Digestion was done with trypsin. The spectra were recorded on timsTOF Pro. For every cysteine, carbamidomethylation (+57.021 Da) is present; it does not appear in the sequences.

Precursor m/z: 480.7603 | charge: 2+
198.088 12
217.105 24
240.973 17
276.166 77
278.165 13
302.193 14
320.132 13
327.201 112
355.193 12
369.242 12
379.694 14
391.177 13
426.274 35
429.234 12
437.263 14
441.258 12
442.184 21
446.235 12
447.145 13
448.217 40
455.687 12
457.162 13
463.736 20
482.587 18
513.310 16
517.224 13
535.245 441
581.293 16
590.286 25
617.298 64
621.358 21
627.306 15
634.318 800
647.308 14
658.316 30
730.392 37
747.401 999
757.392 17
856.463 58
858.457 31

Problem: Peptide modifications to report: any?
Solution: No, none to report.

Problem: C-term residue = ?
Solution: R = arginine.

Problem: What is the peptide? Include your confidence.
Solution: NVIVSGDTR
Confidence: secure
Alternative assignments: none found

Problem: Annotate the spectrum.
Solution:
* 276.166 = y2
* 327.201 = b3
* 426.274 = b4
* 448.217 = y4
* 513.310 = b5
* 535.245 = y5
* 617.298 = y6-NH3
* 634.318 = y6
* 747.401 = y7

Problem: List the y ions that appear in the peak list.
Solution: y2, y4, y5, y6 and y7.

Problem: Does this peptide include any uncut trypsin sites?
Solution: Count: 0.

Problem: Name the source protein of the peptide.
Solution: 3-deoxy-D-manno-octulosonic acid transferase (SAMN05444388_101183, A0A1M5FZJ4), residues 196 to 204; number of other genes with the same peptide: 1.

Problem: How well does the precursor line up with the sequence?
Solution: m/z calculated: 480.7591. Resulting error: +2.5 ppm.